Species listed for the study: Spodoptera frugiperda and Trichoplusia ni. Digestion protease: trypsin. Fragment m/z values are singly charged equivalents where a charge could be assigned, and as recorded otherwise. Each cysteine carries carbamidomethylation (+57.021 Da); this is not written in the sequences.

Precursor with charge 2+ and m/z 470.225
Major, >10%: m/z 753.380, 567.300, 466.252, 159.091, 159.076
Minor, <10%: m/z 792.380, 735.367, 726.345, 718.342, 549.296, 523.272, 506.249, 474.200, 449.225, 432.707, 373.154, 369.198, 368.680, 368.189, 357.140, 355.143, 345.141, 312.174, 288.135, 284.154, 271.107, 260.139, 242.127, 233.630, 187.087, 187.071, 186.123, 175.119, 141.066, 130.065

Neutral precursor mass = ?
Computed: 938.435 Da. Method: (m/z − 1.00728) × 2.

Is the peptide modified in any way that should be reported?
None to report.

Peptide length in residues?
It contains 8 residues.

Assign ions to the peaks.
y(1) +R (175.119) | y(3) +GH (369.198) | y(4) +P (466.252) | y(4)++ (233.630) | y(5) +T (567.300) | y(5)++ (284.154) | y(6) +W (753.380) | b(2) +GE (187.071) | b(3) +W (373.154) | b(4) +T (474.200) | y(4)-NH3 (449.225) | y(6)-H2O (735.367) | y(6)-H2O++ (368.189) | y(6)-NH3++ (368.680) | y(7)-H2O++ (432.707) | b(3)-H2O (355.143) | a(2) (159.076) | int. WT-CO (260.139) | int. WT (288.135) | imm(W) (159.091)

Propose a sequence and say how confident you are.
GEWTPGHR
Certainty: almost certain, 99%

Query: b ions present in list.
b2, b3 and b4.

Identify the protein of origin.
PITH domain-containing protein CG6153 (LOC118273217, A0A9R0DA94, Spodoptera frugiperda), residues 169 to 176; number of other genes with the same peptide: 2.